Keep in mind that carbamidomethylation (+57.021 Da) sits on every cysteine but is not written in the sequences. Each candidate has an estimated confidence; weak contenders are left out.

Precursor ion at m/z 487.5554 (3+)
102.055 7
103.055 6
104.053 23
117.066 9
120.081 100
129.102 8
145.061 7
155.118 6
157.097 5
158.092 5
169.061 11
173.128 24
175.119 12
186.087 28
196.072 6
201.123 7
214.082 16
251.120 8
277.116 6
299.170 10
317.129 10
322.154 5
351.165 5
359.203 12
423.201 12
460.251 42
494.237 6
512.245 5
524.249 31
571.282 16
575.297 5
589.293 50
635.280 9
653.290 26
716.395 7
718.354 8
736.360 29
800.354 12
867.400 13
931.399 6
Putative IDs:
* GSSIGQMFETTM(+15.99)R (0.99)
Elemental formula: C59H97N17O22S2
Calculated mass: 1459.6436 Da
Mass error: +0.6 ppm
Intensity explained: 84%
Cleavages seen: 8 of 12
Precursor neutral mass: 1459.644 Da
Annotated peaks:
y1: 175.12
y2: 322.15
y3: 423.20
y4: 524.25
y5: 653.29
y6: 800.35
y7: 931.40
b2: 145.06
y1-NH3: 158.09
y3-CH4SO: 359.20
y4-CH4SO: 460.25
y5-CH4SO: 589.29
y5-H2O: 635.28
y6-CH4SO: 736.36
y7-CH4SO: 867.40
b3-H2O: 214.08
b6-H2O: 512.25
a2: 117.07
int(SI-CO): 173.13
int(GQ): 186.09
int(SI): 201.12
int(FE): 277.12
int(IGQ): 299.17
int(GQM): 317.13
imm(E): 102.06
imm(M): 104.05
imm(F): 120.08

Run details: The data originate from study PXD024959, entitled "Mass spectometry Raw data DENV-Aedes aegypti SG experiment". The study's record names Aedes aegypti and Dengue virus. DENV2 virions grown in C6/36 cells, sucrose-gradient purified, incubated 1 h at 30 °C with or without salivary gland extract, re-purified, heat inactivated, precipitated, trypsin digested; LC-MS/MS on Orbitrap; Mascot/Scaffold search. enzyme=trypsin.